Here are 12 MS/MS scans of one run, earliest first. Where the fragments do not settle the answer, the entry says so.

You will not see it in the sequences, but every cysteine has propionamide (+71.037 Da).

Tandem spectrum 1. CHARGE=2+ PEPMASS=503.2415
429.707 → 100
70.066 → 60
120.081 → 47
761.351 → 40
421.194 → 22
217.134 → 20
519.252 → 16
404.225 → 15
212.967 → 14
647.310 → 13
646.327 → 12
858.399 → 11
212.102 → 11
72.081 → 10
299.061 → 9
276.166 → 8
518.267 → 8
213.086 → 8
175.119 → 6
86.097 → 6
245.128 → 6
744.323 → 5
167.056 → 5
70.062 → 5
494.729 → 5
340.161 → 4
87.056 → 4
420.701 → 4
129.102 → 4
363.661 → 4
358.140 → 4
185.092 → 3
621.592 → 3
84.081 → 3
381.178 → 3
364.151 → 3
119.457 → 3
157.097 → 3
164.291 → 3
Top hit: FPNQN(deam)QTR, probability 0.80; or FPN(deam)QNQTR, probability 0.10; or FPNQ(deam)NQTR, probability 0.10
Localization is not certain.
Fragment assignments for the first candidate:
429.707 → 100 "y7++"
70.066 → 60 "P immonium"
120.081 → 47 "F immonium"
761.351 → 40 "y6"
421.194 → 22 "y7-NH3++"
217.134 → 20 "a2"
519.252 → 16 "y4"
404.225 → 15 "y3"
212.967 → 14 "unassigned"
647.310 → 13 "y5"
646.327 → 12 "unassigned"
858.399 → 11 "y7"
212.102 → 11 "internal PN"
72.081 → 10 "unassigned"
299.061 → 9 "unassigned"
276.166 → 8 "y2"
518.267 → 8 "unassigned"
213.086 → 8 "unassigned"
175.119 → 6 "y1"
86.097 → 6 "unassigned"
245.128 → 6 "b2"
744.323 → 5 "y6-NH3"
167.056 → 5 "unassigned"
70.062 → 5 "unassigned"
494.729 → 5 "p-NH3++"
340.161 → 4 "internal PNQ"
87.056 → 4 "N immonium"
420.701 → 4 "y7-H2O++"
129.102 → 4 "unassigned"
363.661 → 4 "unassigned"
358.140 → 4 "unassigned"
185.092 → 3 "unassigned"
621.592 → 3 "unassigned"
84.081 → 3 "unassigned"
381.178 → 3 "y6++"
364.151 → 3 "unassigned"
119.457 → 3 "unassigned"
157.097 → 3 "unassigned"
164.291 → 3 "unassigned"

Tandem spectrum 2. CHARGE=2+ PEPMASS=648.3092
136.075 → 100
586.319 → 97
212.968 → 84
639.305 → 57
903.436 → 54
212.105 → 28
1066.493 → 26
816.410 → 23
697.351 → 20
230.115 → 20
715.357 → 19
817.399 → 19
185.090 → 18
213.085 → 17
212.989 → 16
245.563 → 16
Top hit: QTYSTEPN(deam)NLK, probability 0.65; or QTYSTEPNN(deam)LK, probability 0.30
Localization is not certain.
Species: Bos taurus
Fragment assignments for the first candidate:
136.075 → 100 "Y immonium"
586.319 → 97 "y5"
212.968 → 84 "unassigned"
639.305 → 57 "p-H2O++"
903.436 → 54 "y8"
212.105 → 28 "b2-H2O"
1066.493 → 26 "y9"
816.410 → 23 "y7"
697.351 → 20 "y6-H2O"
230.115 → 20 "b2"
715.357 → 19 "y6"
817.399 → 19 "unassigned"
185.090 → 18 "unassigned"
213.085 → 17 "b2-NH3"
212.989 → 16 "unassigned"
245.563 → 16 "unassigned"

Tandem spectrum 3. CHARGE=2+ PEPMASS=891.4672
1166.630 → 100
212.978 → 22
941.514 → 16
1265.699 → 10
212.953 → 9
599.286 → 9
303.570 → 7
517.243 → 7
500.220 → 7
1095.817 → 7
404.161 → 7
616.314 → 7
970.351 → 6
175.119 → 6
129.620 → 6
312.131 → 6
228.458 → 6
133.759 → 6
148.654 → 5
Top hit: ANM(ox)ALVPGAPSQGQVVAR, probability 0.90
Molecular formula: C75H128N24O24S
Species: Bos taurus
Fragment assignments:
1166.630 → 100 "y12"
212.978 → 22 "unassigned"
941.514 → 16 "y9"
1265.699 → 10 "y13"
212.953 → 9 "unassigned"
599.286 → 9 "b6-NH3"
303.570 → 7 "unassigned"
517.243 → 7 "b5"
500.220 → 7 "b5-NH3"
1095.817 → 7 "unassigned"
404.161 → 7 "b4"
616.314 → 7 "b6"
970.351 → 6 "unassigned"
175.119 → 6 "y1"
129.620 → 6 "unassigned"
312.131 → 6 "unassigned"
228.458 → 6 "unassigned"
133.759 → 6 "unassigned"
148.654 → 5 "unassigned"

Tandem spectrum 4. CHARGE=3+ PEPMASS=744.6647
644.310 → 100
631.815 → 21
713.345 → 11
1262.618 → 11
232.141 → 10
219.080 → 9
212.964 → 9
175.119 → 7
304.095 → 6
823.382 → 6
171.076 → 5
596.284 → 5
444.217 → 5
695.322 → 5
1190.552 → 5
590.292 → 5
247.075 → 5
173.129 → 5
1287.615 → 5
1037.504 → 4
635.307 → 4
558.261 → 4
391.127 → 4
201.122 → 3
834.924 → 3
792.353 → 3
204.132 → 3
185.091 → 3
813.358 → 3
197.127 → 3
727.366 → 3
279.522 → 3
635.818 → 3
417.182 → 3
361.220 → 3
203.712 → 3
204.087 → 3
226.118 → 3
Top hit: DMGSCEIYPQTIQHNPN(deam)GR, probability 0.98
Molecular formula: C92H142N28O33S2
Species: Bos taurus
Fragment assignments:
644.310 → 100 "unassigned"
631.815 → 21 "y11++"
713.345 → 11 "y12++"
1262.618 → 11 "y11"
232.141 → 10 "y2"
219.080 → 9 "a2"
212.964 → 9 "unassigned"
175.119 → 7 "y1"
304.095 → 6 "b3"
823.382 → 6 "y7"
171.076 → 5 "unassigned"
596.284 → 5 "unassigned"
444.217 → 5 "y4"
695.322 → 5 "y6"
1190.552 → 5 "unassigned"
590.292 → 5 "unassigned"
247.075 → 5 "b2"
173.129 → 5 "unassigned"
1287.615 → 5 "unassigned"
1037.504 → 4 "y9"
635.307 → 4 "unassigned"
558.261 → 4 "y5"
391.127 → 4 "b4"
201.122 → 3 "unassigned"
834.924 → 3 "unassigned"
792.353 → 3 "unassigned"
204.132 → 3 "unassigned"
185.091 → 3 "unassigned"
813.358 → 3 "unassigned"
197.127 → 3 "unassigned"
727.366 → 3 "unassigned"
279.522 → 3 "unassigned"
635.818 → 3 "unassigned"
417.182 → 3 "internal CEI"
361.220 → 3 "unassigned"
203.712 → 3 "unassigned"
204.087 → 3 "unassigned"
226.118 → 3 "unassigned"

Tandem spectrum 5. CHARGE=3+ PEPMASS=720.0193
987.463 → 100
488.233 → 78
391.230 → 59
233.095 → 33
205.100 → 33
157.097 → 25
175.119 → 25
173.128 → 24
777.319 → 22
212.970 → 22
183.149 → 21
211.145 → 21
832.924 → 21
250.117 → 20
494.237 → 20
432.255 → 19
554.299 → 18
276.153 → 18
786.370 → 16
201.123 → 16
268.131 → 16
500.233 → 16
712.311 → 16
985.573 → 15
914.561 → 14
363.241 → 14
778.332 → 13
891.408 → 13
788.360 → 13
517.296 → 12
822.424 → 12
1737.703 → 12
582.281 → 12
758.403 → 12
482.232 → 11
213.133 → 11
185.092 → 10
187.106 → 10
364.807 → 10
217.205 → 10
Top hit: TMYPPPVPSTVPLSSDPDEK as its M+1 isotope, probability 0.90
Molecular formula: C96H149N21O33S
Species: Bos taurus
Fragment assignments:
987.463 → 100 "y9"
488.233 → 78 "y4"
391.230 → 59 "internal PPPV"
233.095 → 33 "b2"
205.100 → 33 "a2"
157.097 → 25 "unassigned"
175.119 → 25 "unassigned"
173.128 → 24 "unassigned"
777.319 → 22 "y7"
212.970 → 22 "unassigned"
183.149 → 21 "unassigned"
211.145 → 21 "unassigned"
832.924 → 21 "y16++"
250.117 → 20 "unassigned"
494.237 → 20 "y9++"
432.255 → 19 "unassigned"
554.299 → 18 "unassigned"
276.153 → 18 "y2"
786.370 → 16 "b7"
201.123 → 16 "unassigned"
268.131 → 16 "unassigned"
500.233 → 16 "internal PLSSD"
712.311 → 16 "unassigned"
985.573 → 15 "unassigned"
914.561 → 14 "unassigned"
363.241 → 14 "unassigned"
778.332 → 13 "unassigned"
891.408 → 13 "unassigned"
788.360 → 13 "unassigned"
517.296 → 12 "unassigned"
822.424 → 12 "unassigned"
1737.703 → 12 "unassigned"
582.281 → 12 "unassigned"
758.403 → 12 "unassigned"
482.232 → 11 "unassigned"
213.133 → 11 "unassigned"
185.092 → 10 "unassigned"
187.106 → 10 "unassigned"
364.807 → 10 "unassigned"
217.205 → 10 "unassigned"

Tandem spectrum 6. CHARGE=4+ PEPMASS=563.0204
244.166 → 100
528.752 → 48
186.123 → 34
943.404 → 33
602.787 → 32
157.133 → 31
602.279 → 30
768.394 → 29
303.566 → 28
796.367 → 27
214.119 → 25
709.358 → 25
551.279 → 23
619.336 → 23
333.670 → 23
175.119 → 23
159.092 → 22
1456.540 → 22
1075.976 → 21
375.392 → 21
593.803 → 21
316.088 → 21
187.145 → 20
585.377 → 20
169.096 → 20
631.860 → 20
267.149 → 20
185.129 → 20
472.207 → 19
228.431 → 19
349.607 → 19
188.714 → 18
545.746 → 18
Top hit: TKHNEMMAIFFTSGTSGYPK as its M+2 isotope, probability 0.90
Molecular formula: C100H151N25O30S2
Species: Bos taurus
Fragment assignments:
244.166 → 100 "y2"
528.752 → 48 "b9++"
186.123 → 34 "unassigned"
943.404 → 33 "b8"
602.787 → 32 "unassigned"
157.133 → 31 "unassigned"
602.279 → 30 "b10++"
768.394 → 29 "unassigned"
303.566 → 28 "unassigned"
796.367 → 27 "y8"
214.119 → 25 "unassigned"
709.358 → 25 "y7"
551.279 → 23 "y5"
619.336 → 23 "unassigned"
333.670 → 23 "unassigned"
175.119 → 23 "unassigned"
159.092 → 22 "unassigned"
1456.540 → 22 "unassigned"
1075.976 → 21 "unassigned"
375.392 → 21 "unassigned"
593.803 → 21 "unassigned"
316.088 → 21 "unassigned"
187.145 → 20 "unassigned"
585.377 → 20 "unassigned"
169.096 → 20 "unassigned"
631.860 → 20 "unassigned"
267.149 → 20 "unassigned"
185.129 → 20 "unassigned"
472.207 → 19 "b8++"
228.431 → 19 "unassigned"
349.607 → 19 "unassigned"
188.714 → 18 "unassigned"
545.746 → 18 "unassigned"

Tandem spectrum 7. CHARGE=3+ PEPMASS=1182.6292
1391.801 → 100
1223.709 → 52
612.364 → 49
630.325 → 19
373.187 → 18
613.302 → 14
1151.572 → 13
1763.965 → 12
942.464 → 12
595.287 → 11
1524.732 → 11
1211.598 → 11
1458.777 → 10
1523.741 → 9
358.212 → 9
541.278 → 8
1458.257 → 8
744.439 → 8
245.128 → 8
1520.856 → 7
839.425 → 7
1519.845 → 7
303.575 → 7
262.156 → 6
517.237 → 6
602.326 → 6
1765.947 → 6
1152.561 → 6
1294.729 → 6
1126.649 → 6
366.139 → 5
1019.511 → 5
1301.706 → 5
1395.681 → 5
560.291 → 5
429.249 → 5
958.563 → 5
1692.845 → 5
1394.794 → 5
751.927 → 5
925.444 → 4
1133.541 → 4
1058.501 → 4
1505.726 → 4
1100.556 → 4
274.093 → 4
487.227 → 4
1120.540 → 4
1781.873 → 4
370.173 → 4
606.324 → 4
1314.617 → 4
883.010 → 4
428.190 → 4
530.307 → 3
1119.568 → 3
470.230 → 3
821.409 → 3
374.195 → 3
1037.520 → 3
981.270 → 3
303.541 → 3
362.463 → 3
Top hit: ASNPFLPSGAPATGPSITNPFQPAPPATLTLNQLR as its M+2 isotope, probability 0.85; or ASNPFLPSGAPATGPSITN(deam)PFQPAPPATLTLNQLR as its M+1 isotope, probability 0.05
The extra dalton could be deamidation or an isotope peak.
Molecular formula: C160H251N43O48
Species: Bos taurus
Fragment assignments for the first candidate:
1391.801 → 100 "y13"
1223.709 → 52 "y11"
612.364 → 49 "y11++"
630.325 → 19 "b6"
373.187 → 18 "internal PFQ"
613.302 → 14 "b6-NH3"
1151.572 → 13 "unassigned"
1763.965 → 12 "y16"
942.464 → 12 "b10"
595.287 → 11 "unassigned"
1524.732 → 11 "unassigned"
1211.598 → 11 "b13"
1458.777 → 10 "unassigned"
1523.741 → 9 "unassigned"
358.212 → 9 "internal PFL"
541.278 → 8 "internal PFQPA"
1458.257 → 8 "unassigned"
744.439 → 8 "y6"
245.128 → 8 "a3"
1520.856 → 7 "y14 isotope"
839.425 → 7 "unassigned"
1519.845 → 7 "y14"
303.575 → 7 "unassigned"
262.156 → 6 "unassigned"
517.237 → 6 "b5"
602.326 → 6 "a6"
1765.947 → 6 "unassigned"
1152.561 → 6 "unassigned"
1294.729 → 6 "y12"
1126.649 → 6 "y10"
366.139 → 5 "unassigned"
1019.511 → 5 "unassigned"
1301.706 → 5 "y25++"
1395.681 → 5 "unassigned"
560.291 → 5 "unassigned"
429.249 → 5 "unassigned"
958.563 → 5 "y8"
1692.845 → 5 "unassigned"
1394.794 → 5 "unassigned"
751.927 → 5 "y14-NH3++"
925.444 → 4 "b10-NH3"
1133.541 → 4 "unassigned"
1058.501 → 4 "unassigned"
1505.726 → 4 "unassigned"
1100.556 → 4 "unassigned"
274.093 → 4 "unassigned"
487.227 → 4 "internal NPFQ"
1120.540 → 4 "unassigned"
1781.873 → 4 "unassigned"
370.173 → 4 "b4"
606.324 → 4 "unassigned"
1314.617 → 4 "unassigned"
883.010 → 4 "unassigned"
428.190 → 4 "unassigned"
530.307 → 3 "y4"
1119.568 → 3 "unassigned"
470.230 → 3 "unassigned"
821.409 → 3 "unassigned"
374.195 → 3 "unassigned"
1037.520 → 3 "unassigned"
981.270 → 3 "unassigned"
303.541 → 3 "unassigned"
362.463 → 3 "unassigned"

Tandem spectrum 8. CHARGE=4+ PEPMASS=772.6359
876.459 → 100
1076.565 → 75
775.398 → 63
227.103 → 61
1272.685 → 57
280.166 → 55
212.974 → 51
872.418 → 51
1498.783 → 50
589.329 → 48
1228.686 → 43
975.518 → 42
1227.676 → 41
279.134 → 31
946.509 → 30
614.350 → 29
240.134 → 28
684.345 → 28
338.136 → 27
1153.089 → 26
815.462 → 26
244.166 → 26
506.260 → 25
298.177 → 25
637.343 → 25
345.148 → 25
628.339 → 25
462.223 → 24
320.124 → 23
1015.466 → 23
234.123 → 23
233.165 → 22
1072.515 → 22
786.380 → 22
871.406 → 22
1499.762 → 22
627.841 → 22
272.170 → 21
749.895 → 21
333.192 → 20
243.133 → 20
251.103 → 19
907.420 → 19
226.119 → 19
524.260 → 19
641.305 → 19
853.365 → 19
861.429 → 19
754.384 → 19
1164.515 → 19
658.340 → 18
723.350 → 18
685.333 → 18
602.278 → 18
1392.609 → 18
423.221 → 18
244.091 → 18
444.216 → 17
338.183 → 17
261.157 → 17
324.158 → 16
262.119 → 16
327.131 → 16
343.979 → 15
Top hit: SSSTVTLGCLVSSYMPEPVTVTWNSGALK as its M+2 isotope, probability 0.90
Molecular formula: C135H217N33O45S2
Fragment assignments:
876.459 → 100 "y8"
1076.565 → 75 "y10"
775.398 → 63 "y7"
227.103 → 61 "unassigned"
1272.685 → 57 "y12"
280.166 → 55 "internal PVT-H2O"
212.974 → 51 "unassigned"
872.418 → 51 "unassigned"
1498.783 → 50 "y14"
589.329 → 48 "y6"
1228.686 → 43 "unassigned"
975.518 → 42 "y9"
1227.676 → 41 "unassigned"
279.134 → 31 "unassigned"
946.509 → 30 "unassigned"
614.350 → 29 "unassigned"
240.134 → 28 "unassigned"
684.345 → 28 "unassigned"
338.136 → 27 "internal SSY"
1153.089 → 26 "unassigned"
815.462 → 26 "unassigned"
244.166 → 26 "unassigned"
506.260 → 25 "unassigned"
298.177 → 25 "internal PVT"
637.343 → 25 "unassigned"
345.148 → 25 "unassigned"
628.339 → 25 "y12-NH3++"
462.223 → 24 "b5"
320.124 → 23 "internal SSY-H2O"
1015.466 → 23 "unassigned"
234.123 → 23 "unassigned"
233.165 → 22 "unassigned"
1072.515 → 22 "unassigned"
786.380 → 22 "unassigned"
871.406 → 22 "unassigned"
1499.762 → 22 "y28++"
627.841 → 22 "y12-H2O++"
272.170 → 21 "unassigned"
749.895 → 21 "y14++"
333.192 → 20 "unassigned"
243.133 → 20 "unassigned"
251.103 → 19 "unassigned"
907.420 → 19 "b9"
226.119 → 19 "unassigned"
524.260 → 19 "unassigned"
641.305 → 19 "unassigned"
853.365 → 19 "unassigned"
861.429 → 19 "unassigned"
754.384 → 19 "unassigned"
1164.515 → 19 "unassigned"
658.340 → 18 "b7-H2O"
723.350 → 18 "unassigned"
685.333 → 18 "unassigned"
602.278 → 18 "unassigned"
1392.609 → 18 "unassigned"
423.221 → 18 "internal PEPV"
244.091 → 18 "b3-H2O"
444.216 → 17 "b5-H2O"
338.183 → 17 "unassigned"
261.157 → 17 "unassigned"
324.158 → 16 "unassigned"
262.119 → 16 "unassigned"
327.131 → 16 "unassigned"
343.979 → 15 "unassigned"

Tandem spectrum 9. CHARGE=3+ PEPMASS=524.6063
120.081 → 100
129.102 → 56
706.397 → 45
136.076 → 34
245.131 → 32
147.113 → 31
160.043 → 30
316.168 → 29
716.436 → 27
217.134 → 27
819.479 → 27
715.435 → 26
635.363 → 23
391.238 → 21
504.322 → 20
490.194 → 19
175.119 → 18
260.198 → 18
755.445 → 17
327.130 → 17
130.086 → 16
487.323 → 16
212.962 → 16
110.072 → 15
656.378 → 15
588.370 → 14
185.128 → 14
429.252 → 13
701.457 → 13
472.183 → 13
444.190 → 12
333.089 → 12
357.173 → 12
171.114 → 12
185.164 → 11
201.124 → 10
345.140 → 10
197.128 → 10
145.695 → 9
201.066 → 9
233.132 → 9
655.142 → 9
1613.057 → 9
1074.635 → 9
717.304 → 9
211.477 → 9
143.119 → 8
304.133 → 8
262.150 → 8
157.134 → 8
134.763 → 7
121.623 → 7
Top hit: ENTYPFLAMIMLK as its M+1 isotope, probability 0.99
Molecular formula: C73H115N15O19S2
Species: Bos taurus
Fragment assignments:
120.081 → 100 "F immonium"
129.102 → 56 "y1-H2O"
706.397 → 45 "y6"
136.076 → 34 "Y immonium"
245.131 → 32 "unassigned"
147.113 → 31 "y1"
160.043 → 30 "unassigned"
316.168 → 29 "internal LAM"
716.436 → 27 "unassigned"
217.134 → 27 "unassigned"
819.479 → 27 "y7"
715.435 → 26 "unassigned"
635.363 → 23 "y5"
391.238 → 21 "y3"
504.322 → 20 "y4"
490.194 → 19 "b4-H2O"
175.119 → 18 "unassigned"
260.198 → 18 "y2"
755.445 → 17 "unassigned"
327.130 → 17 "b3-H2O"
130.086 → 16 "y1-NH3"
487.323 → 16 "unassigned"
212.962 → 16 "unassigned"
110.072 → 15 "unassigned"
656.378 → 15 "unassigned"
588.370 → 14 "unassigned"
185.128 → 14 "unassigned"
429.252 → 13 "internal PFLA"
701.457 → 13 "unassigned"
472.183 → 13 "unassigned"
444.190 → 12 "unassigned"
333.089 → 12 "unassigned"
357.173 → 12 "unassigned"
171.114 → 12 "unassigned"
185.164 → 11 "unassigned"
201.124 → 10 "unassigned"
345.140 → 10 "b3"
197.128 → 10 "unassigned"
145.695 → 9 "unassigned"
201.066 → 9 "unassigned"
233.132 → 9 "unassigned"
655.142 → 9 "unassigned"
1613.057 → 9 "unassigned"
1074.635 → 9 "unassigned"
717.304 → 9 "unassigned"
211.477 → 9 "unassigned"
143.119 → 8 "unassigned"
304.133 → 8 "unassigned"
262.150 → 8 "unassigned"
157.134 → 8 "unassigned"
134.763 → 7 "unassigned"
121.623 → 7 "unassigned"

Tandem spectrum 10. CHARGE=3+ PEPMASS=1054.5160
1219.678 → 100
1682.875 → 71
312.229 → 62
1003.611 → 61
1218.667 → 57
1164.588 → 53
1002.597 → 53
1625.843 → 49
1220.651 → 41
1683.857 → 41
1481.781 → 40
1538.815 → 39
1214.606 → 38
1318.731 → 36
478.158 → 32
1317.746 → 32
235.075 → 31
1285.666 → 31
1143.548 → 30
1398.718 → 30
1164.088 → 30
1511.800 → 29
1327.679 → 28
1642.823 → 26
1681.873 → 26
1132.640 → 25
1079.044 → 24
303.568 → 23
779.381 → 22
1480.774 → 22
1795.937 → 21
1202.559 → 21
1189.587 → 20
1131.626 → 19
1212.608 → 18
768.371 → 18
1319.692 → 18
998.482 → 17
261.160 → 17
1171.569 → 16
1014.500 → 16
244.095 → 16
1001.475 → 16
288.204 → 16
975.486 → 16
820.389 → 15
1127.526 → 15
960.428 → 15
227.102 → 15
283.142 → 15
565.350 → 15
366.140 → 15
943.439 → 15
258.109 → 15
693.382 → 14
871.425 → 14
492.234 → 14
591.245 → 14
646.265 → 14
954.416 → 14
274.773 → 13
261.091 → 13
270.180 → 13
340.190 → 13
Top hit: SM(ox)ENIELGLSEAQVMLALANHLSTVESEK as its M+2 isotope, probability 0.70; or SM(ox)ENIELGLSEAQ(deam)VMLALANHLSTVESEK as its M+1 isotope, probability 0.20
The extra dalton could be deamidation or an isotope peak.
Species: Bos taurus
Fragment assignments for the first candidate:
1219.678 → 100 "unassigned"
1682.875 → 71 "unassigned"
312.229 → 62 "unassigned"
1003.611 → 61 "unassigned"
1218.667 → 57 "unassigned"
1164.588 → 53 "y22++ isotope"
1002.597 → 53 "unassigned"
1625.843 → 49 "y15-NH3"
1220.651 → 41 "y23++"
1683.857 → 41 "unassigned"
1481.781 → 40 "unassigned"
1538.815 → 39 "unassigned"
1214.606 → 38 "y11"
1318.731 → 36 "unassigned"
478.158 → 32 "b4"
1317.746 → 32 "unassigned"
235.075 → 31 "b2"
1285.666 → 31 "unassigned"
1143.548 → 30 "y10"
1398.718 → 30 "y13"
1164.088 → 30 "y22++"
1511.800 → 29 "y14"
1327.679 → 28 "y12"
1642.823 → 26 "y15"
1681.873 → 26 "unassigned"
1132.640 → 25 "unassigned"
1079.044 → 24 "y20++"
303.568 → 23 "unassigned"
779.381 → 22 "y7"
1480.774 → 22 "unassigned"
1795.937 → 21 "unassigned"
1202.559 → 21 "unassigned"
1189.587 → 20 "unassigned"
1131.626 → 19 "unassigned"
1212.608 → 18 "unassigned"
768.371 → 18 "unassigned"
1319.692 → 18 "unassigned"
998.482 → 17 "unassigned"
261.160 → 17 "unassigned"
1171.569 → 16 "unassigned"
1014.500 → 16 "unassigned"
244.095 → 16 "unassigned"
1001.475 → 16 "unassigned"
288.204 → 16 "unassigned"
975.486 → 16 "unassigned"
820.389 → 15 "unassigned"
1127.526 → 15 "unassigned"
960.428 → 15 "unassigned"
227.102 → 15 "unassigned"
283.142 → 15 "unassigned"
565.350 → 15 "unassigned"
366.140 → 15 "unassigned"
943.439 → 15 "unassigned"
258.109 → 15 "unassigned"
693.382 → 14 "unassigned"
871.425 → 14 "unassigned"
492.234 → 14 "y4"
591.245 → 14 "b5"
646.265 → 14 "unassigned"
954.416 → 14 "unassigned"
274.773 → 13 "unassigned"
261.091 → 13 "unassigned"
270.180 → 13 "unassigned"
340.190 → 13 "unassigned"

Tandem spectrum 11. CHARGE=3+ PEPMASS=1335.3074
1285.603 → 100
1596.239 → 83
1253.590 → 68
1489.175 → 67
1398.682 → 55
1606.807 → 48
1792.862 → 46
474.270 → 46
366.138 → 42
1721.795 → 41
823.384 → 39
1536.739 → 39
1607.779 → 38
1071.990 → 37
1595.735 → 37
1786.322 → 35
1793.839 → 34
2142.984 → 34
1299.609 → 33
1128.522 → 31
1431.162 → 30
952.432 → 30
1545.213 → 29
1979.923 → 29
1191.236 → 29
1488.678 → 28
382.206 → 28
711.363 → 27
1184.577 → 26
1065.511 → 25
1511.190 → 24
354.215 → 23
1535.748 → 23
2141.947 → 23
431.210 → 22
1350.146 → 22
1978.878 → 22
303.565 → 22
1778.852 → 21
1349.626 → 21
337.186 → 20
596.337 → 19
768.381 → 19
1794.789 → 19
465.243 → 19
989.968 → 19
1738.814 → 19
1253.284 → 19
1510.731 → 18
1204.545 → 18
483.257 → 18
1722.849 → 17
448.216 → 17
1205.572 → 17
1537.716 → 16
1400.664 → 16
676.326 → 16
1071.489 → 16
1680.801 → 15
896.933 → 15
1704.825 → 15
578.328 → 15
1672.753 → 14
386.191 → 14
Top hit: IMWPNGLTIDYTNDLLYWADAHLGYIEFSDLEGR as its M+2 isotope, probability 0.70; or IMWPN(deam)GLTIDYTNDLLYWADAHLGYIEFSDLEGR as its M+1 isotope, probability 0.25
The extra dalton could be deamidation or an isotope peak.
Species: Bos taurus
Fragment assignments for the first candidate:
1285.603 → 100 "y11"
1596.239 → 83 "y27++ isotope"
1253.590 → 68 "unassigned"
1489.175 → 67 "y25++ isotope"
1398.682 → 55 "y12"
1606.807 → 48 "y14"
1792.862 → 46 "y16"
474.270 → 46 "y4"
366.138 → 42 "unassigned"
1721.795 → 41 "y15"
823.384 → 39 "y7"
1536.739 → 39 "y26-NH3++"
1607.779 → 38 "unassigned"
1071.990 → 37 "y18++ isotope"
1595.735 → 37 "y27++"
1786.322 → 35 "y31++"
1793.839 → 34 "unassigned"
2142.984 → 34 "unassigned"
1299.609 → 33 "unassigned"
1128.522 → 31 "unassigned"
1431.162 → 30 "y24++"
952.432 → 30 "y8"
1545.213 → 29 "y26++"
1979.923 → 29 "unassigned"
1191.236 → 29 "y31+++"
1488.678 → 28 "y25++"
382.206 → 28 "internal PNGL"
711.363 → 27 "unassigned"
1184.577 → 26 "y20++"
1065.511 → 25 "y9"
1511.190 → 24 "unassigned"
354.215 → 23 "unassigned"
1535.748 → 23 "y13"
2141.947 → 23 "y18"
431.210 → 22 "b3"
1350.146 → 22 "b23-H2O++"
1978.878 → 22 "unassigned"
303.565 → 22 "unassigned"
1778.852 → 21 "unassigned"
1349.626 → 21 "y23++"
337.186 → 20 "unassigned"
596.337 → 19 "internal PNGLTI"
768.381 → 19 "y13++"
1794.789 → 19 "unassigned"
465.243 → 19 "unassigned"
989.968 → 19 "y17++"
1738.814 → 19 "unassigned"
1253.284 → 19 "unassigned"
1510.731 → 18 "unassigned"
1204.545 → 18 "unassigned"
483.257 → 18 "internal PNGLT"
1722.849 → 17 "unassigned"
448.216 → 17 "unassigned"
1205.572 → 17 "unassigned"
1537.716 → 16 "unassigned"
1400.664 → 16 "unassigned"
676.326 → 16 "y6"
1071.489 → 16 "y18++"
1680.801 → 15 "y29++"
896.933 → 15 "y16++"
1704.825 → 15 "unassigned"
578.328 → 15 "unassigned"
1672.753 → 14 "unassigned"
386.191 → 14 "unassigned"

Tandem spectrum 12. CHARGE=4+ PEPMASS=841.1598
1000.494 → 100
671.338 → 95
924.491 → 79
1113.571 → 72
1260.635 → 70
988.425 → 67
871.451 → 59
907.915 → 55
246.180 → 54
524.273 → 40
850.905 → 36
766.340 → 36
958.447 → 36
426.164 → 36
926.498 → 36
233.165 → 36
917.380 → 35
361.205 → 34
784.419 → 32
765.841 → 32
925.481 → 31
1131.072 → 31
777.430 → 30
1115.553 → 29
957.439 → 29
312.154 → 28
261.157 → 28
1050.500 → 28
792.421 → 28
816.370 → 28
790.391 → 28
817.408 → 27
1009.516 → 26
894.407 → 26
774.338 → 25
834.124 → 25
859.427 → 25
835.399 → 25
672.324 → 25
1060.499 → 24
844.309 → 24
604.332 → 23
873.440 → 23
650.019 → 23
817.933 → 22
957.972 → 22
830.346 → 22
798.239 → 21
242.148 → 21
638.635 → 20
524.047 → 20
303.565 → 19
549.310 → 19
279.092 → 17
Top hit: ADPFYDEQENHSLIGVANVFLESLFYDVK as its M+2 isotope, probability 0.80; or anything else, probability 0.20
Fragment assignments:
1000.494 → 100 "y8"
671.338 → 95 "y5"
924.491 → 79 "unassigned"
1113.571 → 72 "y9"
1260.635 → 70 "y10"
988.425 → 67 "unassigned"
871.451 → 59 "y7"
907.915 → 55 "unassigned"
246.180 → 54 "y2"
524.273 → 40 "y4"
850.905 → 36 "unassigned"
766.340 → 36 "unassigned"
958.447 → 36 "unassigned"
426.164 → 36 "internal FYD"
926.498 → 36 "unassigned"
233.165 → 36 "unassigned"
917.380 → 35 "unassigned"
361.205 → 34 "y3"
784.419 → 32 "y6"
765.841 → 32 "unassigned"
925.481 → 31 "unassigned"
1131.072 → 31 "unassigned"
777.430 → 30 "unassigned"
1115.553 → 29 "unassigned"
957.439 → 29 "unassigned"
312.154 → 28 "unassigned"
261.157 → 28 "unassigned"
1050.500 → 28 "unassigned"
792.421 → 28 "unassigned"
816.370 → 28 "unassigned"
790.391 → 28 "unassigned"
817.408 → 27 "unassigned"
1009.516 → 26 "unassigned"
894.407 → 26 "unassigned"
774.338 → 25 "unassigned"
834.124 → 25 "unassigned"
859.427 → 25 "unassigned"
835.399 → 25 "unassigned"
672.324 → 25 "unassigned"
1060.499 → 24 "unassigned"
844.309 → 24 "unassigned"
604.332 → 23 "unassigned"
873.440 → 23 "unassigned"
650.019 → 23 "unassigned"
817.933 → 22 "unassigned"
957.972 → 22 "unassigned"
830.346 → 22 "unassigned"
798.239 → 21 "unassigned"
242.148 → 21 "unassigned"
638.635 → 20 "unassigned"
524.047 → 20 "unassigned"
303.565 → 19 "unassigned"
549.310 → 19 "unassigned"
279.092 → 17 "unassigned"

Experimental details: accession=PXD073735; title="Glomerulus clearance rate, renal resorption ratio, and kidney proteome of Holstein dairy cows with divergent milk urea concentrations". Species: Bos taurus. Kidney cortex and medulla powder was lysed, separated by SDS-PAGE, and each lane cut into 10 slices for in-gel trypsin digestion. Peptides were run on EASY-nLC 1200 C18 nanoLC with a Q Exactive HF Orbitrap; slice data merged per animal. Peptides were generated by digestion with trypsin. Note that the instrument was Q Exactive HF.